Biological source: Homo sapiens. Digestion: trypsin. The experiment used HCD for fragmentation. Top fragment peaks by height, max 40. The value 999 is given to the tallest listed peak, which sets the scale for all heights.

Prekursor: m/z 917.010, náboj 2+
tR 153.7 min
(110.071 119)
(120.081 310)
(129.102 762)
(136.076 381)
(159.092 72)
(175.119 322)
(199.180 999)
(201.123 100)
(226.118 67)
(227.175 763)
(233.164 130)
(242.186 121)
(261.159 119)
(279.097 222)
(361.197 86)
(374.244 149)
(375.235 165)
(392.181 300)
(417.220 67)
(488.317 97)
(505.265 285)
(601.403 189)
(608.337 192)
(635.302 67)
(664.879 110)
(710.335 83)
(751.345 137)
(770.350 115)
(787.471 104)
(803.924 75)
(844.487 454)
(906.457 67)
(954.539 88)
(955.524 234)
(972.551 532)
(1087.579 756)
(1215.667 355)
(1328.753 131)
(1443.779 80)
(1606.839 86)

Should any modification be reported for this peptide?
Negative.

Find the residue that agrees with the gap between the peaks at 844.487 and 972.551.
It works out to 128.064, which fits glutamine (Q) (residue mass 128.059).

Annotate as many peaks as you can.
y1 at 175.119, y3 at 375.235, y4 at 488.317, y5 at 601.403, y7 at 787.471, y8 at 844.487, y9 at 972.551, y10 at 1087.579, y11 at 1215.667, y11 2+ at 608.337, y12 at 1328.753, y12 2+ at 664.879, y13 at 1443.779, y14 at 1606.839, y14 2+ at 803.924, b2 at 227.175, b4 at 505.265, y9-H2O at 954.539, y9-NH3 at 955.524, a2 at 199.180, internal-LS at 201.123, internal-LK at 242.186, internal-YD at 279.097, internal-IYD at 392.181, Y immonium at 136.076

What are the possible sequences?
LIYDLKDQGGELLSLR, almost certain, 99%

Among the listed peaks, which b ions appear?
b2 and b4.

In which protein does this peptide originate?
Histidine--tRNA ligase, cytoplasmic (HARS1, P12081), residues 113 to 128.